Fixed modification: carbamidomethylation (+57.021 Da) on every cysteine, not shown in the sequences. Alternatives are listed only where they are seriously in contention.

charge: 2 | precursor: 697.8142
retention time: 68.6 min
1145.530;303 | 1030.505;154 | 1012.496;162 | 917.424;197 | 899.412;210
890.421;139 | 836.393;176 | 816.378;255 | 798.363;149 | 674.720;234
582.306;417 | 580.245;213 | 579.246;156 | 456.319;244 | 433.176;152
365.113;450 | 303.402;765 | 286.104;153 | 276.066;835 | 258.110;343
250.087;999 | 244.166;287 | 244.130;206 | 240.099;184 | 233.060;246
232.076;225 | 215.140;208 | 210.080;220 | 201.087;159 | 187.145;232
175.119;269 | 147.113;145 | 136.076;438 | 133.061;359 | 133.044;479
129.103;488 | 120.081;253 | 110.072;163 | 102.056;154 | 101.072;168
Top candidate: DKTEDQVTIDCA (confidence 90%)
Modifications: only the fixed ones; Formula: C55H91N15O25S; Mass error: +7.7 ppm; Bonds covered: 5 of 11; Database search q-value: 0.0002; Termini: one end was not made by the enzyme; Order taken from the database: D1-K2, T3-V7, C11-A12
Ions assigned: Q immonium (101.072), E immonium (102.056), C(cam) immonium (133.044), y2-H2O (232.076), b2 (244.130), y2 (250.087), y3 (365.113), y5 (579.246), b7-H2O (798.363), b7 (816.378), b8-H2O (899.412), b8 (917.424), b9-H2O (1012.496), b9 (1030.505), b10 (1145.530)

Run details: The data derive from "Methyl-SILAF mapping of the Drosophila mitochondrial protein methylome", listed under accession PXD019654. The biological source of the sample is Drosophila melanogaster. Proteins were cut into peptides with trypsin. Fragmented by HCD.